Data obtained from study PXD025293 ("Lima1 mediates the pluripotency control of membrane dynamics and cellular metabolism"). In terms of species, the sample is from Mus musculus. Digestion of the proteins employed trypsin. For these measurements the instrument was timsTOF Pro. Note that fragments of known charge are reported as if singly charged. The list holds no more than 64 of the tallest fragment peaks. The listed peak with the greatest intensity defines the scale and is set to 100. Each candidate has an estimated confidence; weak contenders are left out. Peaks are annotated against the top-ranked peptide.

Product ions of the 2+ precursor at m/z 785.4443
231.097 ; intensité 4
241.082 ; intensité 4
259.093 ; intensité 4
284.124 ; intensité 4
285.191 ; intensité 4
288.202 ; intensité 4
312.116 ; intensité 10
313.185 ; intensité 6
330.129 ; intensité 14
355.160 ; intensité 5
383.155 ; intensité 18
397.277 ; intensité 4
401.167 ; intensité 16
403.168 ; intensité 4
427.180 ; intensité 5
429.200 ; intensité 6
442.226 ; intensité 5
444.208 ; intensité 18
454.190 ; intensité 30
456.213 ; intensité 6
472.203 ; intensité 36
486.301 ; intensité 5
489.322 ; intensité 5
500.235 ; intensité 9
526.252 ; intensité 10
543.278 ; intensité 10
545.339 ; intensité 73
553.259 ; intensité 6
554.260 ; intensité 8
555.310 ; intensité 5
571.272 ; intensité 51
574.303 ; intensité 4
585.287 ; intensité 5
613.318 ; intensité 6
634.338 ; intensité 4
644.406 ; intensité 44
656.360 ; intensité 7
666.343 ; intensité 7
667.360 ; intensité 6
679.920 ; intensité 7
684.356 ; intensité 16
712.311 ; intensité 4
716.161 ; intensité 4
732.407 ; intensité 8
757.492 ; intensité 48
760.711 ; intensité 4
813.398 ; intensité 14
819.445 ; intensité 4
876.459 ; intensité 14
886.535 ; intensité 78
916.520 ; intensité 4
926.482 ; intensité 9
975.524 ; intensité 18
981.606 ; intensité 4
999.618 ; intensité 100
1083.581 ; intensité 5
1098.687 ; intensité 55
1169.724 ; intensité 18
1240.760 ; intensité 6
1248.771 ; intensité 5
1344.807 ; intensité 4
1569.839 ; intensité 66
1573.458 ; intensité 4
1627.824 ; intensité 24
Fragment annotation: a2 = 231.10; b2-H2O = 241.08; b2 = 259.09; y2 = 288.20; b3-H2O = 312.12; int(AAAV) = 313.19; b3 = 330.13; b4-H2O = 383.16; b4 = 401.17; a5 = 444.21; b5-H2O = 454.19; b5 = 472.20; a6 = 543.28; y5 = 545.34; b6-H2O = 553.26; b6 = 571.27; y6 = 644.41; a7 = 656.36; b7-H2O = 666.34; b7 = 684.36; y7 = 757.49; b8 = 813.40; y8 = 886.54; b9 = 926.48; y9-H2O = 981.61; y9 = 999.62; y10 = 1098.69; y11 = 1169.72; y12 = 1240.76
Proposed sequence: EEAAAVLELVGSILR
Assignment confidence: 99%
Modifications: none
Chemical formula: C69H120N18O23
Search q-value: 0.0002
Species: Mus musculus
Measured neutral mass: 1568.874 Da
Order taken from the database: G11-I13, L14-R15